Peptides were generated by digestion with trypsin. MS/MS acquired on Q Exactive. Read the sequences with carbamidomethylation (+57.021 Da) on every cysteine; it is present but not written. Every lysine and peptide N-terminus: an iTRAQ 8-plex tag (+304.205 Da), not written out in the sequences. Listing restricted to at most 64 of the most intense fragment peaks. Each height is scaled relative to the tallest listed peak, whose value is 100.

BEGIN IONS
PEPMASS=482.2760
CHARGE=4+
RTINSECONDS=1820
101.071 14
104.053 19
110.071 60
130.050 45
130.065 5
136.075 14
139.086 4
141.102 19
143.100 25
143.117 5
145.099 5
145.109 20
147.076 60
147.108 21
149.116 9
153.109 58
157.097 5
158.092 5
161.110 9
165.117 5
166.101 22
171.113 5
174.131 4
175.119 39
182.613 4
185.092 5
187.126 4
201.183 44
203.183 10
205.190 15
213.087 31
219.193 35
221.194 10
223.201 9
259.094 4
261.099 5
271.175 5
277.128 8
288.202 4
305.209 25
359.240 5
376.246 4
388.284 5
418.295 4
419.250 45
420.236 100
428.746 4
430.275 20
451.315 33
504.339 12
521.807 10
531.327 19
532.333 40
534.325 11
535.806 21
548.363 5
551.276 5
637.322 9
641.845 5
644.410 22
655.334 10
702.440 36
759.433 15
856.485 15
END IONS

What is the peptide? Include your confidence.
DMSKPDLTAALR
Estimated probability: 99%

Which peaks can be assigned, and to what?
420.236 = b1, 175.119 = y1, 305.209 = intact tag, 644.410 = y6, 535.806 = b4 2+, 430.275 = y4, 531.327 = y5, 104.053 = M immonium, 759.433 = y7, 856.485 = y8, 158.092 = y1-NH3, 271.175 = y2-NH3, 551.276 = b2, 641.845 = b6 2+, 359.240 = y3, 288.202 = y2, 428.746 = y8 2+